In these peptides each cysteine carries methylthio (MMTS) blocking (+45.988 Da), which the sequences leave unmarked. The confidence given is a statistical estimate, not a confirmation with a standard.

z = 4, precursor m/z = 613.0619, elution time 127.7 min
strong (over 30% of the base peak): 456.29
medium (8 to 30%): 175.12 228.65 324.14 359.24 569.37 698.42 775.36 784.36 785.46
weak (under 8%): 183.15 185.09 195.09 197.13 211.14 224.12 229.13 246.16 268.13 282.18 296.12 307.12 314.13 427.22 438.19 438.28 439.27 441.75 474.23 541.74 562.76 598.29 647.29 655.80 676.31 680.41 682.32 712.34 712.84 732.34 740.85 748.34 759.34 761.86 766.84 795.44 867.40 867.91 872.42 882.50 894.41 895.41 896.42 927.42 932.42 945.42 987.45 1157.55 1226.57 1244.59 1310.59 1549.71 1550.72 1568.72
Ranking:
1) WHNSFTTAHLDLGSPSELPIAR, 99%
Modified residues: none | Backbone bonds with an ion: 15 of 21 | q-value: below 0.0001 | From protein: Aromatic amino acid aminotransferase 2 (ARO9, P38840) | Protein positions: 77-98 | Protein's organism: Saccharomyces cerevisiae
Fragment ions: 175.12 is y1; 183.15 is int(LP-CO); 185.09 is int(SP); 211.14 is int(LP); 228.65 is y4++; 229.13 is y2-NH3; 246.16 is y2; 282.18 is int(PIA); 296.12 is int(PSE-H2O); 314.13 is int(PSE); 324.14 is b2; 359.24 is y3; 427.22 is int(PSEL); 438.19 is b3; 438.28 is y4-H2O; 439.27 is y4-NH3; 441.75 is y8++; 456.29 is y4; 541.74 is b9++; 569.37 is y5; 598.29 is b10++; 647.29 is b11-NH3++; 655.80 is b11++; 680.41 is y6-H2O; 698.42 is y6; 712.34 is b12++; 712.84 is b12++ iso1; 732.34 is b13-NH3++; 740.85 is b13++; 775.36 is b14-H2O++; 784.36 is b14++; 867.40 is b16-H2O++; 867.91 is b16-H2O++ iso1; 882.50 is y8; 927.42 is b8-H2O; 945.42 is b8; 1310.59 is b11; 1549.71 is b14-H2O; 1550.72 is b14-H2O iso1

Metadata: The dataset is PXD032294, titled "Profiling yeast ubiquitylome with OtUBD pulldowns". The sample comes from Saccharomyces cerevisiae. Conditions of this sample: material: whole cell lysate, affinity pulldown eluate; medium: YPD; time: mid-exponential phase. Protease for the digest: trypsin. Spectra from Q Exactive.